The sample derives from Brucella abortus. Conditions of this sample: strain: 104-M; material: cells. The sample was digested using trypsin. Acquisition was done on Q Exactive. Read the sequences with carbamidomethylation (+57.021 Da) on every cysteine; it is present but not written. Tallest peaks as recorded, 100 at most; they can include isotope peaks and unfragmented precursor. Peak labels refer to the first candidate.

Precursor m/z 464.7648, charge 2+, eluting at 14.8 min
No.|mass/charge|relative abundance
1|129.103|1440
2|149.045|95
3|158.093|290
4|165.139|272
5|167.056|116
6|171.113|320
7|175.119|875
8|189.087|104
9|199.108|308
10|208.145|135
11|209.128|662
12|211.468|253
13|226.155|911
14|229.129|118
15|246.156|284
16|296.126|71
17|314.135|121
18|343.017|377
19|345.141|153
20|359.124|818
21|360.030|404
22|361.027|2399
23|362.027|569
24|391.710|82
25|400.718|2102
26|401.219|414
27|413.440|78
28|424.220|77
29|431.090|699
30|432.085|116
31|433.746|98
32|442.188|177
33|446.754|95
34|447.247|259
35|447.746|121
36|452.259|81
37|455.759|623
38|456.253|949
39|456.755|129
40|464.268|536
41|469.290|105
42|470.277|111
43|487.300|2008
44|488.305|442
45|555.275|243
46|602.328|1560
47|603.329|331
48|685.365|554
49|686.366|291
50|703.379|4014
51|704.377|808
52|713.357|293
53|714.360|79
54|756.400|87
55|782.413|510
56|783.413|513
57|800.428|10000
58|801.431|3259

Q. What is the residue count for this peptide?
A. 8 residues long.

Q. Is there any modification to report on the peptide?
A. Modifications to report: none.

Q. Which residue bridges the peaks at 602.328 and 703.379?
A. The gap amounts to 101.051; the matching residue is threonine (T) at residue mass 101.048.

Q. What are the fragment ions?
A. 175.12 [y1 +R], 246.16 [y2 +A], 487.30 [y4 +QL], 602.33 [y5 +D], 703.38 [y6 +T], 800.43 [y7 +P], 400.72 [y7++], 226.16 [b2 +KP], 158.09 [y1-NH3], 229.13 [y2-NH3], 469.29 [y4-H2O], 470.28 [y4-NH3], 685.37 [y6-H2O], 782.41 [y7-H2O], 391.71 [y7-H2O++], 208.15 [b2-H2O], 209.13 [b2-NH3], 424.22 [b4-H2O], 455.76 [parent-H2O++], 456.25 [parent-NH3++], 171.11 [internal-PT-CO], 199.11 [internal-PT], 296.13 [internal-PTD-H2O], 314.14 [internal-PTD], 345.14 [internal-TDQ], 555.28 [internal-PTDQL], 401.22 [y7++ M+1], 456.76 [parent-NH3++ M+1], 488.31 [y4 M+1], 603.33 [y5 M+1], 686.37 [y6-H2O M+1], 704.38 [y6 M+1], 783.41 [y7-H2O M+1], 801.43 [y7 M+1]

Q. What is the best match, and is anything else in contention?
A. KPTDQLAR 0.99

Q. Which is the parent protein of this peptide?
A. DgoK, 2-dehydro-3-deoxygalactonokinase (dgoK, Q579F6), residues 230 to 237.

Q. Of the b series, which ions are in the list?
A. b2.

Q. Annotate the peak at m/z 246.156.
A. The signal at m/z 246.156 corresponds to y2, namely the last 2 residues (AR), charge 1+.

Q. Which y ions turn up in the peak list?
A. y1, y2, y4, y5, y6 and y7.